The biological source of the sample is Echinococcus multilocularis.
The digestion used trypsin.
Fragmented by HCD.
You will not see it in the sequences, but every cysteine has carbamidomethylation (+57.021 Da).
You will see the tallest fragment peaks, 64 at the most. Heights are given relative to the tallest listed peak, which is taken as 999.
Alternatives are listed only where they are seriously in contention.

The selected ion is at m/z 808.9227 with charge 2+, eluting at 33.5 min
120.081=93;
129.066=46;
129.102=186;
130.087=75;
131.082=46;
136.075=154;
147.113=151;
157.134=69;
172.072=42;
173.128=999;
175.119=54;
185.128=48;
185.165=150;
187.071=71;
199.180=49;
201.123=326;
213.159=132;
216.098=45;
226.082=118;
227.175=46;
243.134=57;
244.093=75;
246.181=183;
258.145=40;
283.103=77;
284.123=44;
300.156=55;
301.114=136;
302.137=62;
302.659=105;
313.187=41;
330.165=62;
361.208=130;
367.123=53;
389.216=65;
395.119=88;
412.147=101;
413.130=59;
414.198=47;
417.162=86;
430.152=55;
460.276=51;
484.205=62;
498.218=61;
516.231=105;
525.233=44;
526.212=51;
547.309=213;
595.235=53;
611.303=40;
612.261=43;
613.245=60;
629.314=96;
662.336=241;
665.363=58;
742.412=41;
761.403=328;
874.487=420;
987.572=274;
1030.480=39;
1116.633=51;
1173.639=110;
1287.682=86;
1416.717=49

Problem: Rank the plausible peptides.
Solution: SIENGEIIVDSVDVK
How sure: 0.99

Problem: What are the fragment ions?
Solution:
- 147.11: y1 +K
- 246.18: y2 +V
- 361.21: y3 +D
- 460.28: y4 +V
- 547.31: y5 +S
- 662.34: y6 +D
- 761.40: y7 +V
- 874.49: y8 +I
- 987.57: y9 +I
- 1173.64: y11 +GE
- 1287.68: y12 +N
- 1416.72: y13 +E
- 201.12: b2 +SI
- 330.17: b3 +E
- 129.10: y1-H2O
- 130.09: y1-NH3
- 484.21: b5-NH3
- 612.26: b6-H2O
- 613.25: b6-NH3
- 173.13: a2
- 172.07: int NG
- 185.17: int IV-CO
- 187.07: int GE
- 199.18: int II-CO
- 213.16: int IV
- 216.10: int EN-CO
- 226.08: int EN-H2O
- 227.18: int II
- 243.13: int IE
- 244.09: int EN
- 283.10: int ENG-H2O
- 284.12: int VDS-H2O
- 300.16: int GEI
- 301.11: int ENG
- 302.14: int VDS
- 414.20: int IENG
- 417.16: int DSVD

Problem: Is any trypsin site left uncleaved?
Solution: The peptide contains none.

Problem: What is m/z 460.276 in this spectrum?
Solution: At m/z 460.276: y4, corresponding to the last 4 residues (VDVK), charge 1+.

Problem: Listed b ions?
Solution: b2 and b3.

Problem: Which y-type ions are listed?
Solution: y1, y2, y3, y4, y5, y6, y7, y8, y9, y11, y12 and y13.